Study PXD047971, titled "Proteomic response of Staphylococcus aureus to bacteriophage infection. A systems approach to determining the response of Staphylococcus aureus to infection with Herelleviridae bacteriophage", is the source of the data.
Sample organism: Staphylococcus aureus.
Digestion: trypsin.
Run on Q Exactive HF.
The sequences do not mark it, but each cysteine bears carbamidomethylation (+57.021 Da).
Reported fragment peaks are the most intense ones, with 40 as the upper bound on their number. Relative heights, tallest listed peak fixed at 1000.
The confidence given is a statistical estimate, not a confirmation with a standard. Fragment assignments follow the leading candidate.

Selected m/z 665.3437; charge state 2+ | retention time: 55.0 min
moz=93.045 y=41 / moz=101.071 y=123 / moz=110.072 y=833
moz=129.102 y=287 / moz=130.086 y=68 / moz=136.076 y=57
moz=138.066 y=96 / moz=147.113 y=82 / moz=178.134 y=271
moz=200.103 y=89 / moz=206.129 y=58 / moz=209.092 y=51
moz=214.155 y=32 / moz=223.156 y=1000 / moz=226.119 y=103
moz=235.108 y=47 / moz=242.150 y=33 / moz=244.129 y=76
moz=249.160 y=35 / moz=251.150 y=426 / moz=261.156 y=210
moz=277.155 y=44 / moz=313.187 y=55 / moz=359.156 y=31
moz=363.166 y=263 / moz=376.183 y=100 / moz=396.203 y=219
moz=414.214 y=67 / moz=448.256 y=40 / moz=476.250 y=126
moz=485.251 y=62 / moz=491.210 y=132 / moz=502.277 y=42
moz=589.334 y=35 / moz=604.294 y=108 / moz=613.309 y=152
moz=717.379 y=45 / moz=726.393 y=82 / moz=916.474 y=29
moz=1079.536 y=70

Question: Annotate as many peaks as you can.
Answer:
147.113,y1
261.156,y2
376.183,y3
491.210,y4
604.294,y5
717.379,y6
916.474,y8
1079.536,y9
251.150,b2
414.214,b3
485.251,b4
613.309,b5
726.393,b6
129.102,y1-18
130.086,y1-17
244.129,y2-17
359.156,y3-17
396.203,b3-18
223.156,a2
200.103,int. AQ
214.155,int. QI-28
235.108,int. YA
242.150,int. QI
249.160,int. IY-28
277.155,int. IY
313.187,int. AQI
363.166,int. YAQ
476.250,int. IYAQ
101.071,immonium Q
110.072,immonium H
136.076,immonium Y

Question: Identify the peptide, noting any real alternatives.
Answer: HIYAQIIDDNK (confidence 99%)

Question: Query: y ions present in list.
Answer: y1, y2, y3, y4, y5, y6, y8 and y9.

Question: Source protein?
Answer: Large ribosomal subunit protein uL18 (rplR, Q99S37), residues 39 to 49.